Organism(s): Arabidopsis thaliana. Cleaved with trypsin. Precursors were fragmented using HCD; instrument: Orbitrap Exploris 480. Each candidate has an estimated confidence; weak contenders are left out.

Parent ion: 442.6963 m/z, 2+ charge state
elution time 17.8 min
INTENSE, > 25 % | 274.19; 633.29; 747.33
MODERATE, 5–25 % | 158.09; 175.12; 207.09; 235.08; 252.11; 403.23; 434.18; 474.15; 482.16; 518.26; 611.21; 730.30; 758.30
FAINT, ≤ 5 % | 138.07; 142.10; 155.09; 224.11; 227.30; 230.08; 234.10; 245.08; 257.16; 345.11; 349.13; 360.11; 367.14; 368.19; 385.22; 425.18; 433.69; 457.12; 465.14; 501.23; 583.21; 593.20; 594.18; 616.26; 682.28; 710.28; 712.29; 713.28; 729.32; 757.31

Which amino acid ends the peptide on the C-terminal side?
Arginine (R).

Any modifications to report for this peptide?
No.

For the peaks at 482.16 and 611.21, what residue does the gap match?
The difference is 129.05, which corresponds to glutamate (E), residue mass 129.04.

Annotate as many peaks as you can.
y1 175.12
y2 274.19
y3 403.23
y4 518.26
y5 633.29
y6 747.33
b2 252.11
b3 367.14
b4 482.16
b5 611.21
b6 710.28
y1-17 158.09
y2-17 257.16
y3-18 385.22
y4-17 501.23
y5-17 616.26
y6-18 729.32
y6-17 730.30
b2-18 234.10
b2-17 235.08
b3-18 349.13
b4-17 465.14
b5-18 593.20
b5-17 594.18
a2 224.11
a5 583.21
a6 682.28
prec-18^2 433.69
prec-17^2 434.18
int(ND) 230.08
int(DE) 245.08
int(NDD) 345.11
int(DDE) 360.11
int(NDDE) 474.15

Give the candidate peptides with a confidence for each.
HNDDEVR (high, 99%)

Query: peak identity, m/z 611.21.
That peak, m/z 611.21, is b5: the first 5 residues (HNDDE), charge 1+.

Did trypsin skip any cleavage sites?
None present.

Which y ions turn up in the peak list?
y1, y2, y3, y4, y5 and y6.